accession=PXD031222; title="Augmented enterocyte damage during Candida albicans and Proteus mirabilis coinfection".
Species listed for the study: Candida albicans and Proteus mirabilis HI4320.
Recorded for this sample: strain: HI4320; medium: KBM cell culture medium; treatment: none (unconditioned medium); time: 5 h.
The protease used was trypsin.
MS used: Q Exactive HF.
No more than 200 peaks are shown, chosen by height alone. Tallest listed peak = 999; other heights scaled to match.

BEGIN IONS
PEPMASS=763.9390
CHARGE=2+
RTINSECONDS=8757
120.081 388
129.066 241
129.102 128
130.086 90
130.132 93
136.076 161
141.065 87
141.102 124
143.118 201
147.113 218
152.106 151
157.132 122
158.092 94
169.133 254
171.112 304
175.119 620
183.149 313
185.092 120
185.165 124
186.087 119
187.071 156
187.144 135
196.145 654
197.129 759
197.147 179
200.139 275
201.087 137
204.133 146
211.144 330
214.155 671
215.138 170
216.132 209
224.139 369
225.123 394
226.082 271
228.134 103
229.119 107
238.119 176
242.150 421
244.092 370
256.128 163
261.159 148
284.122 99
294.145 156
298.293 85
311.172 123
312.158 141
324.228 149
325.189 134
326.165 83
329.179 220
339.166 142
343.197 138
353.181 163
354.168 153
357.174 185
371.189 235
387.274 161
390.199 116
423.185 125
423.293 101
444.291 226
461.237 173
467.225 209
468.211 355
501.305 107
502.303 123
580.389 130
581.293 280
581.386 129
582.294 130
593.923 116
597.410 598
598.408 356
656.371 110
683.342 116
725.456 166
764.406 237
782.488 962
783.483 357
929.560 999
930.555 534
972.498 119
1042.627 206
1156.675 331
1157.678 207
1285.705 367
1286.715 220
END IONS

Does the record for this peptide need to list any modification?
The answer is no.

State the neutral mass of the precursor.
From (m/z − 1.00728) × 2 we get 1525.863 Da.

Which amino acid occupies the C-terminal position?
R = arginine.

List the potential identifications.
  QLENLFGQPLLVR, 0.99

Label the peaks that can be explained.
y1+: 175.119
y3+: 387.274
y5+: 597.410
y6+: 725.456
y7+: 782.488
y8+: 929.560
y9+: 1042.627
y10+: 1156.675
y11+: 1285.705
b2+: 242.150
b3+: 371.189
y1-NH3+: 158.092
y5-NH3+: 580.389
b2-H2O+: 224.139
b2-NH3+: 225.123
b3-H2O+: 353.181
b3-NH3+: 354.168
b4-H2O+: 467.225
b4-NH3+: 468.211
b5-NH3+: 581.293
a2+: 214.155
a3+: 343.197
PL-CO internal: 183.149
GQ internal: 186.087
NL-CO internal: 200.139
PL internal: 211.144
EN-H2O internal: 226.082
NL internal: 228.134
EN internal: 244.092
LF internal: 261.159
PLL internal: 324.228
LEN-H2O internal: 339.166
LEN internal: 357.174
PLLV internal: 423.293
Imm-F: 120.081
b5-NH3+ M+1: 582.294
y5+ M+1: 598.408
y8+ M+1: 930.555
y10+ M+1: 1157.678
y11+ M+1: 1286.715

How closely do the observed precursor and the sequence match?
Expected m/z 763.9381; deviation +1.2 ppm.

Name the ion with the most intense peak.
Assignment for m/z 929.560: y8+, i.e. the last 8 residues (FGQPLLVR), charge 1+.

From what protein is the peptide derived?
HTH-type transcriptional regulator ArgP (argP, B4F0Q1, Proteus mirabilis), residues 41 to 53.

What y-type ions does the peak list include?
y1, y3, y5, y6, y7, y8, y9, y10 and y11.